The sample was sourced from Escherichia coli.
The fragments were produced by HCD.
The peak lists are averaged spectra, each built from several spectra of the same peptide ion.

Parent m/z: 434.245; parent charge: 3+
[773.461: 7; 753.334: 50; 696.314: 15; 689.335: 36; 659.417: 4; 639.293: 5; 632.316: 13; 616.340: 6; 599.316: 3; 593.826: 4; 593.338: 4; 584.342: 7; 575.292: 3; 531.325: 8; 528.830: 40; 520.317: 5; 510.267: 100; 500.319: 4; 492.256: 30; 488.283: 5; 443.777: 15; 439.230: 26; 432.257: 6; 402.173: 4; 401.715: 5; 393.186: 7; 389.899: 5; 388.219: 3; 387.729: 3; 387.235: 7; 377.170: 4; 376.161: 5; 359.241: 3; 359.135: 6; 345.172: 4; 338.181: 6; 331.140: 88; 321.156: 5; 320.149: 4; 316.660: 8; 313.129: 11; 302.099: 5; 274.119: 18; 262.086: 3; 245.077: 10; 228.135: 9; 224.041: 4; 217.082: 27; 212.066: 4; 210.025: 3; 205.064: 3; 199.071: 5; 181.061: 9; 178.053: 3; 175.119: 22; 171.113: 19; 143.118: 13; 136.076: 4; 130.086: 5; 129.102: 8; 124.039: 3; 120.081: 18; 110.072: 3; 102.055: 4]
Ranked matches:
1. DEGLLNKVKER [0.99]
Modifications: none | Elemental formula: C55H97N17O19 | Calculated mass: 1299.7147 Da | Share of listed intensity explained: 22% | Cleavages seen: 8 of 10 | Protein: L-cystine-binding protein TcyJ (tcyJ, P0AEM9) | Location: 30-40 | Taxon: Escherichia coli
Ion assignments:
y9^2+: 528.83
a2: 217.08
y1: 175.12
y7^2+: 443.78
b2: 245.08
y4: 531.33
y10-18^2+: 584.34
y6: 773.46
y6^2+: 387.24
y3: 432.26
y9-17^2+: 520.32
b3: 302.10
y8^2+: 500.32
y5: 659.42
imm(E): 102.06